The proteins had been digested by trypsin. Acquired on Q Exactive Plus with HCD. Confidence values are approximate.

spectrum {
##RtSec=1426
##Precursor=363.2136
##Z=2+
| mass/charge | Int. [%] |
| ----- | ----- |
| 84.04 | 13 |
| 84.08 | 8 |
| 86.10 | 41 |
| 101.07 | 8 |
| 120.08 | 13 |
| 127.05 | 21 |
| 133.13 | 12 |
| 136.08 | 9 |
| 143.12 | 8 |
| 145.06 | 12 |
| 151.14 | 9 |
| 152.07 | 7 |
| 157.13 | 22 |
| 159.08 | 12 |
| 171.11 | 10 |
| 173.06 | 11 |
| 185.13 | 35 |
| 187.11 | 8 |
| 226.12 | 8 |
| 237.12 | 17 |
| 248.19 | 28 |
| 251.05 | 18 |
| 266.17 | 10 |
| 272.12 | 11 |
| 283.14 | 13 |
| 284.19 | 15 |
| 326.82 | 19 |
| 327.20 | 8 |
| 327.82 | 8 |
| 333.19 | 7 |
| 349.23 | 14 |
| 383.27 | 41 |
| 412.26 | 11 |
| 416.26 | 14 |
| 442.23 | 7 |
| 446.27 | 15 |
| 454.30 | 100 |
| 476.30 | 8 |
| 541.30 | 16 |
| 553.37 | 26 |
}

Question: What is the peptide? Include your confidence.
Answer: {"GDVAVVR[Label:13C(6)15N(4)]": "98%"}

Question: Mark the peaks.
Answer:
454.30	y4
383.27	y3
185.13	y1
553.37	y5
541.30	b6
284.19	y2
145.06	a2
272.12	b3
173.06	b2
171.11	int. VA
143.12	int. VA-CO
442.23	b5

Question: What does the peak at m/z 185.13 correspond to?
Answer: m/z 185.13: y1, the last residue (R), charge 1+.